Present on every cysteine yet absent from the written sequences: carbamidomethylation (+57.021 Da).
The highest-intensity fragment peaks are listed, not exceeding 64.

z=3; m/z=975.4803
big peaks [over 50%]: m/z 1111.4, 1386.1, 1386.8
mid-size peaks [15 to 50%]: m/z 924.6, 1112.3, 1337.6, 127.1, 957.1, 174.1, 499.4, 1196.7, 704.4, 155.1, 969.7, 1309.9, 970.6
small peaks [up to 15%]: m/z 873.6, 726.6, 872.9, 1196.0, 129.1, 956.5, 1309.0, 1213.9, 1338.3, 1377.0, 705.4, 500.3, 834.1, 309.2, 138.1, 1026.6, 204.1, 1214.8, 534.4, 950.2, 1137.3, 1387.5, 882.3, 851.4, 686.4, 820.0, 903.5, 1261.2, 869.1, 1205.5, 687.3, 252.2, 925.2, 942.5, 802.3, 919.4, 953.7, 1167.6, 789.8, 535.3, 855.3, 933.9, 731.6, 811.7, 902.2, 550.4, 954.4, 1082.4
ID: GPPGPQGLP(+15.99)GLAGTAGEPGRDGNPGSDGLPGR
Estimated probability: 0.35
Next best: another sequence or form 0.65
Peak identities: 127.1 is a2, 155.1 is b2, 252.2 is b3, 309.2 is b4, 499.4 is y5, 500.3 is y5 isotope, 534.4 is b6, 686.4 is b8-H2O, 704.4 is b8, 705.4 is b8 isotope, 726.6 is y15++, 872.9 is y28+++, 924.6 is y30+++, 933.9 is y20++, 950.2 is b21++, 956.5 is y31+++, 1111.4 is y24++, 1167.6 is y25++, 1196.0 is y26++, 1213.9 is b27++, 1309.0 is y28++, 1337.6 is y29++ or y14-NH3, 1338.3 is b30-H2O++, 1377.0 is y30-H2O++, 1386.1 is y30++

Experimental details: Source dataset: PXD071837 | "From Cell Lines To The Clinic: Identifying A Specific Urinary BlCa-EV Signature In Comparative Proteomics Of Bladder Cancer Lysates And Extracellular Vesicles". Sampled organism(s): Homo sapiens. The proteins underwent trypsin digestion. Acquisition: HCD on Orbitrap Eclipse. Fragment tolerance: 0.5 m/z.